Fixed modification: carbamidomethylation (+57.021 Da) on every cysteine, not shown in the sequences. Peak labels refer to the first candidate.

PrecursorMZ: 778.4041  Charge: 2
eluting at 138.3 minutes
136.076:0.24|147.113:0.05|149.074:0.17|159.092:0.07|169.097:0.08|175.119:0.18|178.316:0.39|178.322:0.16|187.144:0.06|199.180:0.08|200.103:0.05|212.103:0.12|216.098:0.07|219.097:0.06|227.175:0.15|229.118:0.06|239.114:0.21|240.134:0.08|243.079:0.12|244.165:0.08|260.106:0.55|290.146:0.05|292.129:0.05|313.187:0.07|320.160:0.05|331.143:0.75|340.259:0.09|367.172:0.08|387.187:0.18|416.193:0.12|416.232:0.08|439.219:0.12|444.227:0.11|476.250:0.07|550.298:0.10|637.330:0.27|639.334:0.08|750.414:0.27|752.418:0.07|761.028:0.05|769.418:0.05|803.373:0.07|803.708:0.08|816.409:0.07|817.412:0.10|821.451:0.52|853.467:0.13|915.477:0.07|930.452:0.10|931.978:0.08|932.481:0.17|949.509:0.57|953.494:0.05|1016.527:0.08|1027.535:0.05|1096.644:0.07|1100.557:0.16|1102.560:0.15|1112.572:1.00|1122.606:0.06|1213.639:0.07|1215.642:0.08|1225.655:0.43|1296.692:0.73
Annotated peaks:
175.12	y1 +R
290.15	y2 +D
550.30	y4 +FI
637.33	y5 +S
750.41	y6 +L
821.45	y7 +A
949.51	y8 +Q
1112.57	y9 +Y
1225.66	y10 +L
1296.69	y11 +A
260.11	b2 +MQ
331.14	b3 +A
444.23	b4 +L
932.48	y8-NH3
243.08	b2-NH3
416.23	a4
200.10	int QA
229.12	int ID
292.13	int YQ
313.19	int QAL
476.25	int QALY
136.08	immonium Y
Top hit: MQALYQALSFIDR [near certain, 99%]
Modified residues: none
Chemical formula: C70H110N18O20S
Calculated monoisotopic mass: 1554.7864 Da
Mass error: +4.6 ppm
Explained intensity: 61%
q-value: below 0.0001
Measured neutral mass: 1554.794 Da
Order not shown by the fragments: M1-Q2, F10-I11
Probably co-isolated: THQFAEDAGPMAHAVRPDSFIEISNFYTLTVYEK, 5+, precursor 777.78. Ions: y1 147.11, b2 239.11, b3 367.17, y3 439.22, y5 639.33, y6 752.42, y7 853.47, y8 1016.53

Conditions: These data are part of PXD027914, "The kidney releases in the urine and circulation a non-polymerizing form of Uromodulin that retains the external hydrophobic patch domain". Recorded for this sample: organism: Homo sapiens; method: Orbitrap Fusion Lumos, trypsin digest, EThcD. The protease used was trypsin. Which fragmentation method? HCD.